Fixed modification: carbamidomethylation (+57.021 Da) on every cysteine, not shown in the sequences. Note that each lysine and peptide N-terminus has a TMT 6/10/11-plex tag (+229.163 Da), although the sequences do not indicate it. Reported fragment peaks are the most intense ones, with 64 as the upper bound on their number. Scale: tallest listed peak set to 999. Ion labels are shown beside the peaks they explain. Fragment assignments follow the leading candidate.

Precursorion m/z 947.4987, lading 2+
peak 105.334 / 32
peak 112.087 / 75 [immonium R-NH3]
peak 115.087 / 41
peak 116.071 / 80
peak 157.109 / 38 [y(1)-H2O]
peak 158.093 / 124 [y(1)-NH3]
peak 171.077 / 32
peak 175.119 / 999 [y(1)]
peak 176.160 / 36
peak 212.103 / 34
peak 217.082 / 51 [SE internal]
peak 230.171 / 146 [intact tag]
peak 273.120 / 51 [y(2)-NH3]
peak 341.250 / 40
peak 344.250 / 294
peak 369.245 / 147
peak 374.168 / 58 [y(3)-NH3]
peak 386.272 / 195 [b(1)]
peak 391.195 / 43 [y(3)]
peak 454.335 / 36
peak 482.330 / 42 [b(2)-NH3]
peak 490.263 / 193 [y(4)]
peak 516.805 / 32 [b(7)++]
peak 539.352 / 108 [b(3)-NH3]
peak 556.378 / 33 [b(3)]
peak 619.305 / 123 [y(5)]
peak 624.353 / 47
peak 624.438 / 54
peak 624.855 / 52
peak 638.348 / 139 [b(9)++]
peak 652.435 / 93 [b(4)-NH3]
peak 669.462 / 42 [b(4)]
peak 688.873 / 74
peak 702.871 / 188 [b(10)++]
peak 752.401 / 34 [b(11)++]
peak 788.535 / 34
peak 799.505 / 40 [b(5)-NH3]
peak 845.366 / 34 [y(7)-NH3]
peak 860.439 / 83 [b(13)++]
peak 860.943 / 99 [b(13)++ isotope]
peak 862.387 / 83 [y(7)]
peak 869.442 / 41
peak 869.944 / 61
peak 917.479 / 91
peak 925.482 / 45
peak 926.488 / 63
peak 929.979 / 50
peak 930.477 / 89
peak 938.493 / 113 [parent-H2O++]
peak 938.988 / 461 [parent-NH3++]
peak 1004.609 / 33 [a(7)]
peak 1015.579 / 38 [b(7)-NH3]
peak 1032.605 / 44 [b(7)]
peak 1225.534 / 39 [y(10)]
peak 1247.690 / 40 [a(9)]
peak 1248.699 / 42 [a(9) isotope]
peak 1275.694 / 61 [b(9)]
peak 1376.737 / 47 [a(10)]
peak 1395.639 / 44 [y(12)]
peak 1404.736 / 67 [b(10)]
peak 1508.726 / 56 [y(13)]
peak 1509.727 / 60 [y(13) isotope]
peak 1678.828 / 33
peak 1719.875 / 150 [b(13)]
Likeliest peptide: RIGIFSENEEVTDR, probability 99%
Modifications: only the fixed ones
Chemical formula: C78[13C]4H133N22[15N]O28
Calculated mass: 1892.9795 Da
Precursor mass error: +1.8 ppm
Taxon: Mus musculus
Measured neutral mass: 1892.983 Da

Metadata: Sample source (organism): Mus musculus. Conditions of this sample: strain: C57BL/6 background; material: tibialis anterior muscle; health: mixed: healthy and Duchenne muscular dystrophy models; time: 16 weeks of age; multiplexed genotypes: wild type, mdx, mdx52 (3 mice each); fraction: IEF fraction 47. Cleavage enzyme: trypsin. Which instrument and fragmentation? Q Exactive and HCD.